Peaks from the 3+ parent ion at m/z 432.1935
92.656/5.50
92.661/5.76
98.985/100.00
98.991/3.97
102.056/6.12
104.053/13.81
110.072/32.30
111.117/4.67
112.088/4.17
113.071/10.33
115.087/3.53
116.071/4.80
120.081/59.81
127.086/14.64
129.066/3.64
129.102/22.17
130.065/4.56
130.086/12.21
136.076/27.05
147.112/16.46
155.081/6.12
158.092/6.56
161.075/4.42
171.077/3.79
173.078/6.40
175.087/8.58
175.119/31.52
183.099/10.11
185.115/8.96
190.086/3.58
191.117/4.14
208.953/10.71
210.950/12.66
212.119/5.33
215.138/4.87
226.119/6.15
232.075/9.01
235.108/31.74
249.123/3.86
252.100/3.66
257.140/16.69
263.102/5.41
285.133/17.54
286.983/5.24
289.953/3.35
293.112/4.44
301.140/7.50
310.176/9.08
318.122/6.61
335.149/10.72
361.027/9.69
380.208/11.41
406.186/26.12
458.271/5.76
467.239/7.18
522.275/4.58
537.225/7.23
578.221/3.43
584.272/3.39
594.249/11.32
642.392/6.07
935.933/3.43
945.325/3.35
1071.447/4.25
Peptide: HFLSDTGMAC(cam)R (0.99)
Mods: carbamidomethylation on C10; Formula: C53H83N17O17S2; Theoretical neutral mass: 1293.5594 Da; Error: -0.6 ppm; Explained intensity: 36%; Bond coverage: 6 of 10; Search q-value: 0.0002; Observed mass: 1293.559 Da; Order not fixed by the main ion series: H1-F2, L3-T6
What each peak is: 104.05 (imm(M)), 110.07 (imm(H)), 112.09 (imm(R-NH3)), 120.08 (imm(F)), 158.09 (y1-NH3), 175.12 (y1), 257.14 (a2), 285.13 (b2), 318.12 (y2-NH3), 335.15 (y2), 380.21 (b3-H2O), 406.19 (y3), 467.24 (b4-H2O), 537.23 (y4), 594.25 (y5)

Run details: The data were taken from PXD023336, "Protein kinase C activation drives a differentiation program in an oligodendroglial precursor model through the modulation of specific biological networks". Species sampled: Homo sapiens. Enzymatic digestion was performed using trypsin. Spectra from Q Exactive, fragmentation method HCD.